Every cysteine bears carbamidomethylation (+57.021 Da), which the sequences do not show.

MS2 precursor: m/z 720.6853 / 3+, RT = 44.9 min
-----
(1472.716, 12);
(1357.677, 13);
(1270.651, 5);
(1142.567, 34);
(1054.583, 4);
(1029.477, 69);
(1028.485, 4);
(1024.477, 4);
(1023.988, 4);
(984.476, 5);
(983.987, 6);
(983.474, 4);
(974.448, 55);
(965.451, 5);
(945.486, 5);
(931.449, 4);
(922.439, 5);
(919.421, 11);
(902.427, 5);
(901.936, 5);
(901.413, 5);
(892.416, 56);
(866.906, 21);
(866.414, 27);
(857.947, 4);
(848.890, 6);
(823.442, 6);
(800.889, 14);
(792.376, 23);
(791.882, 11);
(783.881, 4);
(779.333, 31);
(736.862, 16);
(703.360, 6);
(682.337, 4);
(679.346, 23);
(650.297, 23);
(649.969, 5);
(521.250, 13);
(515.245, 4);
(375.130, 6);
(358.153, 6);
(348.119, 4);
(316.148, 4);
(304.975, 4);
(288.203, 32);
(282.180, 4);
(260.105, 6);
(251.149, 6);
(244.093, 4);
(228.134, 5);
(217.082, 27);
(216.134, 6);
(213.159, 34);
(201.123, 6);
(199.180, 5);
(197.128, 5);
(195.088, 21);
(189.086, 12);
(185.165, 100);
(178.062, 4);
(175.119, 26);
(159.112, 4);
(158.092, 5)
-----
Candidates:
1) LVSEMQDSKLHLEEQMSR (99%)
Calculated mass: 2159.0351 Da
Precursor error: -0.5 ppm
Explained intensity: 77%
Bonds covered: 14 of 17
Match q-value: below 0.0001
Organism: Dreissena polymorpha
Peak assignments: 175.119 [y1], 521.250 [y4], 650.297 [y5], 779.333 [y6], 892.416 [y7], 1029.477 [y8], 515.245 [y8^2], 1142.567 [y9], 1270.651 [y10], 1357.677 [y11], 679.346 [y11^2], 1472.716 [y12], 736.862 [y12^2], 800.889 [y13^2], 866.414 [y14^2], 974.448 [y16^2], 649.969 [y16^3], 1023.988 [y17^2], 213.159 [b2], 158.092 [y1-17], 791.882 [y13-18^2], 792.376 [y13-17^2], 965.451 [y16-18^2], 282.180 [b3-18], 984.476 [b17-18^2], 185.165 [a2], 189.086 [int(SE-28)], 216.134 [int(SK)], 217.082 [int(SE)], 244.093 [int(QD)], 251.149 [int(LH)], 260.105 [int(MQ)], 316.148 [int(VSE)], 375.130 [int(MQD)]

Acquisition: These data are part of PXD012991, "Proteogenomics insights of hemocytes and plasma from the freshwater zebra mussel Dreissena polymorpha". The analysed material came from Dreissena polymorpha. The sample was digested using trypsin. For these measurements the instrument was Q Exactive.